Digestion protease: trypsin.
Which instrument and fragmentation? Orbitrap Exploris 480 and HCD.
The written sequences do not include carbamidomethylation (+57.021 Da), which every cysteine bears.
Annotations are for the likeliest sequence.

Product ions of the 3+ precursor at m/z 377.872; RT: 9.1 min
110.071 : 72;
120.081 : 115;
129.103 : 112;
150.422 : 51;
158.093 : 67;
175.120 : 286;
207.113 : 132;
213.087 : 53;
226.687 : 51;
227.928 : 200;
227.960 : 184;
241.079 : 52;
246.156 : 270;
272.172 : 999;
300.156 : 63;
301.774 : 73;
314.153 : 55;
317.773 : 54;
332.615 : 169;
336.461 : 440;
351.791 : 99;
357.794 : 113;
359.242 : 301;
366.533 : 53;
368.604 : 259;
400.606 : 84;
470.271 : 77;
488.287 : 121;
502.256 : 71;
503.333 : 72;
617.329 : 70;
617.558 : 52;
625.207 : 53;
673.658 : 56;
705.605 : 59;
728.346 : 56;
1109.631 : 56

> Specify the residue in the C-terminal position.
Arginine, R.

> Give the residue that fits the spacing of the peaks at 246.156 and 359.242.
The peaks are 113.086 apart, matching leucine or isoleucine (L/I) with residue mass 113.084.

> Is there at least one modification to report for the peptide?
No, none.

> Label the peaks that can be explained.
- 175.120: y1 +R
- 246.156: y2 +A
- 359.242: y3 +L
- 488.287: y4 +E
- 617.329: y5 +E
- 502.256: y8(2+) +KEE
- 129.103: b2(2+) +KK
- 158.093: y1-NH3
- 470.271: y4-H2O
- 300.156: y5-H2O(2+)
- 314.153: b5-NH3(2+)

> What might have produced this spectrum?
KKEEEELAR (prob. 99%)

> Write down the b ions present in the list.
b2.

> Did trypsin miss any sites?
After K1 and K2; 2 in total.